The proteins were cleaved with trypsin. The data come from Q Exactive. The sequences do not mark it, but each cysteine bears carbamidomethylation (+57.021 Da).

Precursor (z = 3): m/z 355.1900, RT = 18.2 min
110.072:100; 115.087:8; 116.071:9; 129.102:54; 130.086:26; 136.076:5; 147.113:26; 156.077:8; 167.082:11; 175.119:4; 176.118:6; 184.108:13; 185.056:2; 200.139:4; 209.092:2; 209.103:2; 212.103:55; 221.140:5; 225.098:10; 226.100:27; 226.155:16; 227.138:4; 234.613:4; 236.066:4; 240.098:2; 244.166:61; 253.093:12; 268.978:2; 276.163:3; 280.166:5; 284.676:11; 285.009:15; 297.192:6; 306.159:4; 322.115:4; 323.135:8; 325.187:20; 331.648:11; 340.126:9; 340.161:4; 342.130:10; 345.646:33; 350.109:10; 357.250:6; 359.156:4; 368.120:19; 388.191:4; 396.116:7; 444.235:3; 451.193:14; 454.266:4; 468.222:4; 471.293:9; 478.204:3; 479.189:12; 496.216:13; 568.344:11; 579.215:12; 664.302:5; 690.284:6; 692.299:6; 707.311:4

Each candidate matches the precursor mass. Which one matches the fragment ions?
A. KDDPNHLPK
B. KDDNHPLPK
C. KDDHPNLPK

The answer is KDDHPNLPK, option C. Matches among the b and y ions: 5 for A, 5 for B and 9 for C.

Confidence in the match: almost certain
Annotation: 147.113 is y1; 244.166 is y2; 357.250 is y3; 471.293 is y4; 568.344 is y5; 284.676 is y5++; 359.156 is b3; 496.216 is b4; 707.311 is b6; 129.102 is y1-H2O; 130.086 is y1-NH3; 226.155 is y2-H2O; 227.138 is y2-NH3; 454.266 is y4-NH3; 276.163 is y5-NH3++; 342.130 is b3-NH3; 478.204 is b4-H2O; 479.189 is b4-NH3; 240.098 is b4-NH3++; 690.284 is b6-NH3; 345.646 is b6-NH3++; 468.222 is a4; 184.108 is int PN-CO; 212.103 is int PN; 225.098 is int DH-CO; 253.093 is int DH; 325.187 is int PNL; 368.120 is int DDH; 110.072 is Imm-H